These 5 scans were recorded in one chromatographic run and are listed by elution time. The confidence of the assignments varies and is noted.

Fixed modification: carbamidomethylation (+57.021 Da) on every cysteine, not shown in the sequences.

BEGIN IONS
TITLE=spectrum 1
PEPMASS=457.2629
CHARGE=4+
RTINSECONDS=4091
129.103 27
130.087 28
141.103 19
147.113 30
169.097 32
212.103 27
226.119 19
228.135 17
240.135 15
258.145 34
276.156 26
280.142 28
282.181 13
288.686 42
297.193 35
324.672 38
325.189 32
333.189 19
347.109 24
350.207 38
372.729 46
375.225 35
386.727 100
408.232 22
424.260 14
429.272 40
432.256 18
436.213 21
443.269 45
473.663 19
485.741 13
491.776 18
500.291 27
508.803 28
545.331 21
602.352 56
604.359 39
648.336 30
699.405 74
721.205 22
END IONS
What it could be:
1. HQK[+14.0157]PVPALNQPGGIVEK, probability 0.45
Peak annotations:
129.103,y1-H2O
130.087,y1-NH3
141.103,internal PA-CO
147.113,y1
169.097,internal PA
212.103,internal PGG
226.119,internal QP
228.135,internal LN
258.145,y2-H2O
276.156,y2
282.181,internal PAL
325.189,internal PGGI
350.207,y7(2+)
375.225,y3
386.727,b7(2+)
408.232,b3
424.260,internal PGGIV
443.269,b8(2+)
491.776,b9-NH3(2+)
500.291,b9(2+)
545.331,y5
602.352,y6
604.359,b5
699.405,y7

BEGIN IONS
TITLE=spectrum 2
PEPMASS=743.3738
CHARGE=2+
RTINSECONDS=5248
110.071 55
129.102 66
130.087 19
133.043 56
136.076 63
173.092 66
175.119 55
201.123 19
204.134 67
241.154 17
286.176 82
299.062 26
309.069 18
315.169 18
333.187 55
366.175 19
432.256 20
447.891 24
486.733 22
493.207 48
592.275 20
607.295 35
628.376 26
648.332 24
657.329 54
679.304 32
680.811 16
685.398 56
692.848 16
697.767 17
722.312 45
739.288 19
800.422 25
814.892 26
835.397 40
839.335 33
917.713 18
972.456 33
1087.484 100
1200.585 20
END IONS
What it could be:
1. TALVT[+27.9949]HLDTMAER, probability 0.90
Modifications: formylation on T5
Peak annotations:
110.071,imm H
173.092,b2
175.119,y1
286.176,b3
366.175,internal VT[+27.9949]H
486.733,y8(2+)
592.275,y10-NH3(2+)
657.329,y11(2+)
692.848,y12(2+)
722.312,y6
835.397,y7
972.456,y8

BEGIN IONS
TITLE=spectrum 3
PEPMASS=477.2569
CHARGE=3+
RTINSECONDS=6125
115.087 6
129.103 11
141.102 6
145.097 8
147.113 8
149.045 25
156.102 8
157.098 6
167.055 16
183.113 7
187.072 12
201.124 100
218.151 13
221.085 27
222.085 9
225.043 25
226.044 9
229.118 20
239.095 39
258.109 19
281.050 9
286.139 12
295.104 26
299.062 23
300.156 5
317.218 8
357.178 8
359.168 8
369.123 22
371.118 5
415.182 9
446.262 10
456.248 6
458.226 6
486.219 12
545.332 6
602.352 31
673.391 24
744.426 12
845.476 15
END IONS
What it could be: no peptide assigned

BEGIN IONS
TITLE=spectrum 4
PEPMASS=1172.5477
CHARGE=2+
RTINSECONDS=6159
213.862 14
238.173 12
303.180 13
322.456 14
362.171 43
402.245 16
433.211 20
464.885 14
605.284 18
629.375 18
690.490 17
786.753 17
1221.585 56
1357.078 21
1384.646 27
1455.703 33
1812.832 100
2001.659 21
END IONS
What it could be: unidentified

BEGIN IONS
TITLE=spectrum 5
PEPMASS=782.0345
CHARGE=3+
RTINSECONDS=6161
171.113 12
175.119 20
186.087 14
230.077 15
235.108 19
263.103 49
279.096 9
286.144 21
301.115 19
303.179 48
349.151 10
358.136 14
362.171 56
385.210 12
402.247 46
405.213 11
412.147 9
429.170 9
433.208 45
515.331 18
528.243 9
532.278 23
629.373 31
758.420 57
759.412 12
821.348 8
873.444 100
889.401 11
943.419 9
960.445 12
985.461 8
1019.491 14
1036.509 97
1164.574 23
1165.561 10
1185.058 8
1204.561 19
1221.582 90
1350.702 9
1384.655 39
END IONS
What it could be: none found

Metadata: The enzyme used for digestion was trypsin. These are HCD spectra acquired on Q Exactive.